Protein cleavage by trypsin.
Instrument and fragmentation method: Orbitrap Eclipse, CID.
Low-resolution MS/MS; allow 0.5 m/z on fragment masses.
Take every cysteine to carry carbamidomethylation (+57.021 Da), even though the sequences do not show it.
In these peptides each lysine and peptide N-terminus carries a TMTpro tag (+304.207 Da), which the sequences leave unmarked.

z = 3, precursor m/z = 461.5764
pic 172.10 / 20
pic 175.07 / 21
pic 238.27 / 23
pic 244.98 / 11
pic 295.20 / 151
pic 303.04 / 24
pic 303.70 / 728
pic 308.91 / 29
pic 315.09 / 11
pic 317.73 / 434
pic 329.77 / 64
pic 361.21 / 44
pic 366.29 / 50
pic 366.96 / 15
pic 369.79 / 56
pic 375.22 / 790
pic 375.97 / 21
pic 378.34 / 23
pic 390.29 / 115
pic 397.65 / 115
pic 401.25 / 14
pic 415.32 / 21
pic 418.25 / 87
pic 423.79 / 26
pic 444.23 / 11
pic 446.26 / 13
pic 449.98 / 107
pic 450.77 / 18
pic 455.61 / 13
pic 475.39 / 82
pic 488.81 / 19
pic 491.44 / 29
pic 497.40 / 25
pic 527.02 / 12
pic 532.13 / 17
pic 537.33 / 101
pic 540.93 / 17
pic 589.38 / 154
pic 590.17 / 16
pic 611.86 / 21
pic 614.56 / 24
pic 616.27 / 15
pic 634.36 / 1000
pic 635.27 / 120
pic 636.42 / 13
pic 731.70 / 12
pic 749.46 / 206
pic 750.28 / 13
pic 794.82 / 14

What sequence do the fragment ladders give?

The precursor sits at m/z 461.5764 with charge 3+, so the neutral mass is 1381.707 Da.

y fragments, read from the C-terminus, starting with one water and one proton (19.018):
y1 175.07: +156.05 = R
y3 390.29: +215.22 = possibly N + T, or Q + S
y4 537.33: +147.04 = F
y5 634.36: +97.03 = P
What is left from the last y ion to MH+: 748.35 = an unassigned stretch

The b series is read from the N-terminus and starts from a proton (1.007):
b1 418.25: +417.24 = L/I with the terminal +304.21
b2 475.39: +57.14 = G
b3 589.38: +113.99 = N
b4 749.46: +160.08 = C(+57.02)

Partial sequence: LGNCPF[215.22]R. Any L could be I.

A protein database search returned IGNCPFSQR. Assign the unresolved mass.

Gap 215.22 -> SQ (215.091)
The whole peptide comes to 1381.710 Da, against 1381.707 measured.

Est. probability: 0.99
Peak identities:
175.07: y1+
295.20: b3++
317.73: y5++
366.29: b4-H2O++
375.22: b4++
390.29: y3+
397.65: y6++
418.25: b1+
423.79: b5++
475.39: b2+
497.40: b6++
537.33: y4+
589.38: b3+
634.36: y5+
635.27: y5+ 13C
749.46: b4+
750.28: b4+ 13C